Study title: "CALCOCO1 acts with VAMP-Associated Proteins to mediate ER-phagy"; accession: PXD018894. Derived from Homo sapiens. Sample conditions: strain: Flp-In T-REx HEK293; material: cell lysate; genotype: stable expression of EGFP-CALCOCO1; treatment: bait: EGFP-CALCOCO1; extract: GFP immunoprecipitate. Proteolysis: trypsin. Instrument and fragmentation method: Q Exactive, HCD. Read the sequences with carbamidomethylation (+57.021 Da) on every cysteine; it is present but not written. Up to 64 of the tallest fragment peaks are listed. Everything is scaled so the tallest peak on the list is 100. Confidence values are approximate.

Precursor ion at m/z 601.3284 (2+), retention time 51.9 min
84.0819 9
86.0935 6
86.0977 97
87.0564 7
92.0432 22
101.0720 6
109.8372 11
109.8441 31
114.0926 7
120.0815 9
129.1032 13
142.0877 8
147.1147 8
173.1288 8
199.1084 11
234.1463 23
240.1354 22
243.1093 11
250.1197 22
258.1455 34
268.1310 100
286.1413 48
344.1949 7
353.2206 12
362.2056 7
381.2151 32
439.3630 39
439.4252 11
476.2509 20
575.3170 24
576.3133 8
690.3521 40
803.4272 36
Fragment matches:
147.11  y1 +K
234.15  y2 +S
362.21  y3 +Q
476.25  y4 +N
575.32  y5 +V
690.35  y6 +D
803.43  y7 +I
142.09  b1 +(fo)-I
199.11  b2 +G
286.14  b3 +S
129.10  y1-H2O
344.19  y3-H2O
268.13  b3-H2O
381.22  b4-H2O
114.09  a1
258.15  a3
243.11  int NQ
84.08  imm(K-NH3)
86.10  imm(L/I)
87.06  imm(N)
101.07  imm(Q)
Assignment: (fo)-IGSLIDVNQSK [90%]
Error: +6.0 ppm
Backbone bonds with an ion: 10 of 10
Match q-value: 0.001